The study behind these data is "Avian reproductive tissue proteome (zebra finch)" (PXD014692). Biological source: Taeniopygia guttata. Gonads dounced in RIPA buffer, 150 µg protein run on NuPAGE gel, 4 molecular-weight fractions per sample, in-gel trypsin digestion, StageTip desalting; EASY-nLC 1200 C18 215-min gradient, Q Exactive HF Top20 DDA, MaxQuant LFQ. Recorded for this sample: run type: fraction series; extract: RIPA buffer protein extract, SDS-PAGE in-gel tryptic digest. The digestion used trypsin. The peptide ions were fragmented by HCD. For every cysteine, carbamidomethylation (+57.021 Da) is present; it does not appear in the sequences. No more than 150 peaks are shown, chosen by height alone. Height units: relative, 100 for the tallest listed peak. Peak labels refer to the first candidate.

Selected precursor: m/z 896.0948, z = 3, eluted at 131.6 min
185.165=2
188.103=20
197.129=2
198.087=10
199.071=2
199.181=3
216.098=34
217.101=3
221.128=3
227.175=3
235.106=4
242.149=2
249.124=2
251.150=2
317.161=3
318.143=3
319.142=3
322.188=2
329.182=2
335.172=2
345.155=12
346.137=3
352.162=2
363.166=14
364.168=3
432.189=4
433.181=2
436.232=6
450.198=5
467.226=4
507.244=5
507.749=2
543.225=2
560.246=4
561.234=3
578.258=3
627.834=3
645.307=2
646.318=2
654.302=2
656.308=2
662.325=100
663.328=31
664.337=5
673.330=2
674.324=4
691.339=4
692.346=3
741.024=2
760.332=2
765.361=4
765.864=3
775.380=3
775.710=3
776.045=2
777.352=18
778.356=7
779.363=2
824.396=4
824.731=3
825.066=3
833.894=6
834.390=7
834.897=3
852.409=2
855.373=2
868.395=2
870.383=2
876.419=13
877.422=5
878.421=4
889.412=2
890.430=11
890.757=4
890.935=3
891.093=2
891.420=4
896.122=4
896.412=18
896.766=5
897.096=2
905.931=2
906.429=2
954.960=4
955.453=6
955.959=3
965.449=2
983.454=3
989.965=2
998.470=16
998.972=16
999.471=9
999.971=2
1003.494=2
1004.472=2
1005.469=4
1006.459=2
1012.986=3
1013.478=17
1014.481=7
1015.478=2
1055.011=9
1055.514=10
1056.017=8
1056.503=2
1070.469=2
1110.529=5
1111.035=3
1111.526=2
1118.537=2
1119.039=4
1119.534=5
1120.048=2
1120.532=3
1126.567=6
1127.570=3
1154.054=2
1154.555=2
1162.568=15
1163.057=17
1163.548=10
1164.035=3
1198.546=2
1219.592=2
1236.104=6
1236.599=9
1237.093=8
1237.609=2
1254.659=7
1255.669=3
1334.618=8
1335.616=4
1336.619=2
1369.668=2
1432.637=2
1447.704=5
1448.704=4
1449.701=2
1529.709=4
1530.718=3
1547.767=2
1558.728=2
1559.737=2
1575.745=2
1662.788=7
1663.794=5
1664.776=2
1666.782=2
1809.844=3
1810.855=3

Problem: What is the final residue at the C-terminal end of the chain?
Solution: Residue: arginine (R).

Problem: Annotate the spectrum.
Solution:
* 188.103 = a2
* 198.087 = b2-H2O
* 199.071 = b2-NH3
* 216.098 = b2
* 217.101 = b2 M+1
* 221.128 = int TF-CO
* 235.106 = int FS
* 242.149 = int QL
* 249.124 = int TF
* 251.150 = int LH
* 322.188 = y2
* 329.182 = int SQL
* 335.172 = a3
* 345.155 = b3-H2O
* 346.137 = b3-NH3
* 352.162 = int HVD
* 363.166 = b3
* 364.168 = b3 M+1
* 432.189 = b4-H2O
* 436.232 = y3
* 450.198 = b4
* 467.226 = int SELH
* 507.244 = y8++
* 507.749 = y8++ M+1
* 560.246 = b5-H2O
* 561.234 = b5-NH3
* 578.258 = b5
* 627.834 = y10++
* 645.307 = y5-NH3
* 662.325 = y5
* 663.328 = y5 M+1
* 664.337 = y5 M+2
* 673.330 = b6-H2O
* 674.324 = b6-NH3
* 691.339 = b6
* 692.346 = b6 M+1
* 760.332 = y6-NH3
* 765.361 = y12++
* 765.864 = y12++ M+1
* 775.380 = y19+++
* 775.710 = y19+++ M+1
* 776.045 = y19+++ M+2
* 777.352 = y6
* 778.356 = y6 M+1
* 779.363 = y6 M+2
* 824.396 = y20+++
* 824.731 = y20+++ M+1
* 825.066 = y20+++ M+2
* 833.894 = y13++
* 834.390 = y13++ M+1
* 834.897 = y13++ M+2
* 876.419 = y7
* 877.422 = y7 M+1
* 878.421 = y7 M+2
* 889.412 = b8-H2O
* 890.430 = y14++
* 890.935 = y14++ M+1
* 905.931 = b15++
* 906.429 = b15++ M+1
* 954.960 = y15++
* 955.453 = b16++
* 955.959 = b16++ M+1
* 989.965 = y16-NH3++
* 998.470 = y16++
* 998.972 = y16++ M+1
* 999.471 = y16++ M+2
* 999.971 = y16++ M+3
* 1004.472 = b17-NH3++
* 1012.986 = b17++
* 1013.478 = y8
* 1014.481 = y8 M+1
* 1015.478 = y8 M+2
* 1055.011 = y17++
* 1055.514 = y17++ M+1
* 1056.017 = y17++ M+2
* 1110.529 = y18-NH3++
* 1111.035 = y18-NH3++ M+1
* 1119.039 = y18++
* 1119.534 = y18++ M+1
* 1126.567 = y9
* 1127.570 = y9 M+1
* 1154.054 = y19-NH3++
* 1154.555 = y19-NH3++ M+1
* 1162.568 = y19++
* 1236.104 = y20++
* 1236.599 = y20++ M+1
* 1237.093 = y20++ M+2
* 1254.659 = y10
* 1255.669 = y10 M+1
* 1369.668 = y11
* 1432.637 = b12
* 1529.709 = y12
* 1530.718 = y12 M+1
* 1666.782 = y13

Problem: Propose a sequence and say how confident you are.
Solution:
- NTFSQLSELHCDKLHVDPENFR, probability 99%